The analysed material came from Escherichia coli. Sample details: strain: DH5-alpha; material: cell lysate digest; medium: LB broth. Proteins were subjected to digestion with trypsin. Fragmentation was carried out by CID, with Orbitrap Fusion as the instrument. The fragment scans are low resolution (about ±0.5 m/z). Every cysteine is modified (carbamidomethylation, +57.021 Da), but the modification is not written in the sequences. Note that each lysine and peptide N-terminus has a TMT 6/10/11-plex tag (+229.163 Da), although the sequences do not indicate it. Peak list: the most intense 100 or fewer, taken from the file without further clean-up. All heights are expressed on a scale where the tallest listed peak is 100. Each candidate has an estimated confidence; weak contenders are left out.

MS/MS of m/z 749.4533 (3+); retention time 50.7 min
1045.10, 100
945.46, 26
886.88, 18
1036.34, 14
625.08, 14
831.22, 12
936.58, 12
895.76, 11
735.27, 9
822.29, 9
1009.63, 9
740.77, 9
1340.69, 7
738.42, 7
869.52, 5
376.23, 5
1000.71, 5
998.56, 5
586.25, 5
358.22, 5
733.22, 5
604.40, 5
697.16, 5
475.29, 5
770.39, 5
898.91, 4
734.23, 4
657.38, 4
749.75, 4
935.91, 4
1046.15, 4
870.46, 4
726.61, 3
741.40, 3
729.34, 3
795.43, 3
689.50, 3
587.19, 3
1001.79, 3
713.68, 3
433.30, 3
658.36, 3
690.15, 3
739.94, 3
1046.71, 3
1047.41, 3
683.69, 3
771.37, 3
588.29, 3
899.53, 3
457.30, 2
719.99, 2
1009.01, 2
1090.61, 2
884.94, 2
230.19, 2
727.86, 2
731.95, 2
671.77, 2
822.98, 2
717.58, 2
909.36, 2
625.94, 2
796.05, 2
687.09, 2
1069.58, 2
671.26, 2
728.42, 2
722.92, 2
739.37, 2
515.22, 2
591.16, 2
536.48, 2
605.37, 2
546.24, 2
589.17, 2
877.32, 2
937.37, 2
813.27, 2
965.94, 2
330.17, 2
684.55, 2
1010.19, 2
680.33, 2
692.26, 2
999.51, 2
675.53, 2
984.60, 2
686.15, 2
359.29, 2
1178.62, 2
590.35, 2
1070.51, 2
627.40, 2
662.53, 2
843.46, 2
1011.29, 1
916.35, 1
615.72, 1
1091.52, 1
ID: QVEALVEASKEEVK - secure, 99%
Molecular formula: C91[13C]12H175N20[15N]3O31
Calculated mass: 2245.3138 Da
Mass error: +10.8 ppm
Bond coverage: 12 of 13
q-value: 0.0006
Neutral mass: 2245.338 Da
Ion assignments: y1 (376.23) | y2 (475.29) | y3 (604.40) | y3 M+1 (605.37) | y7^2 (625.08) | b4 (657.38) | y8^2 (689.50) | b5 (770.39) | b5 M+1 (771.37) | y10^2 (795.43) | b11^2 or y11-18^2 (822.29) | y11^2 (831.22) | b6 (869.52) | b6 M+1 (870.46) | y12^2 (895.76) | y13^2 (945.46) | b7 (998.56) | b7 M+1 (999.51) | b8 (1069.58) | b8 M+1 (1070.51) | y5 (1090.61) | y5 M+1 (1091.52)